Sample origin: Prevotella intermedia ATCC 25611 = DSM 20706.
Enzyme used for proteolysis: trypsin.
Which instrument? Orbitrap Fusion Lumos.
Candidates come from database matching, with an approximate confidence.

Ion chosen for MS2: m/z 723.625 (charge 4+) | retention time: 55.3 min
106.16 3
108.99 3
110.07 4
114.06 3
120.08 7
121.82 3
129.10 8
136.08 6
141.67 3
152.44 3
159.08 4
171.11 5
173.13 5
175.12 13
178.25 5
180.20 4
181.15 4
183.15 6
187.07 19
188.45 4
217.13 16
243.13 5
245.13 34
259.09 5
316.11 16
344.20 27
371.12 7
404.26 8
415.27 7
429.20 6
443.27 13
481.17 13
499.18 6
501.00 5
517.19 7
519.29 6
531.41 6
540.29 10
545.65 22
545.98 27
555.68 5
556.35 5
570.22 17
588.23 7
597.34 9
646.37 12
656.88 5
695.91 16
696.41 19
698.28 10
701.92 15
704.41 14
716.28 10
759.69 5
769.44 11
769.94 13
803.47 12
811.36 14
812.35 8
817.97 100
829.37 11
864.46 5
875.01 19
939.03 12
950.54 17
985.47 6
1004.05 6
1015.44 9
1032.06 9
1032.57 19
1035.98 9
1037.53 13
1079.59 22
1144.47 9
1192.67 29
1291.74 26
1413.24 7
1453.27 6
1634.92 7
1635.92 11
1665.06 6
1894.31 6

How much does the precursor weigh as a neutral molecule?
By the relation M = (m/z − 1.00728) × 4, M is 2890.471 Da.

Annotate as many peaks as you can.
y1+ +R	175.12
y3+ +TK	404.26
y4+ +D	519.29
y5+ +K(cam)	704.41
y6+ +V	803.47
y7+ +F	950.54
y8+ +E	1079.59
y8++	540.29
y9+ +I	1192.67
y10+ +V	1291.74
y10++	646.37
y11++ +V	695.91
y12++ +F	769.44
y13+ +P	1634.92
y13++	817.97
y13+++	545.65
y15++ +EL	939.03
y17++ +GE	1032.06
b5+	517.19
b6+ +A	588.23
b7+ +Q	716.28
b8+ +L	829.37
b10+ +GE	1015.44
b11+ +E	1144.47
y5-NH3++	344.20
b4-H2O+	371.12
b5-H2O+	499.18
b6-H2O+	570.22
b7-H2O+	698.28
b8-H2O+	811.36
b8-NH3+	812.35
internal GE-CO	159.08
internal LG	171.11
internal GE	187.07
internal PF-CO	217.13
internal EL	243.13
internal PF	245.13
internal EE	259.09
internal GEE	316.11
internal LGEE	429.20
internal PFVV	443.27
internal PFVVI	556.35
Imm-F	120.08
y13+++ isotope	545.98
y11++ isotope	696.41
y12++ isotope	769.94
y17++ isotope	1032.57
y13+ isotope	1635.92

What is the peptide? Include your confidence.
1. EDGSQAQLGEELPFVVIEFVK(cam)DTKR, 90%

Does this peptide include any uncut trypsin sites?
Cleavage did not occur after K24; the total is 1.

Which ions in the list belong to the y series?
y1, y3, y4, y5, y6, y7, y8, y9, y10, y11, y12, y13, y15 and y17.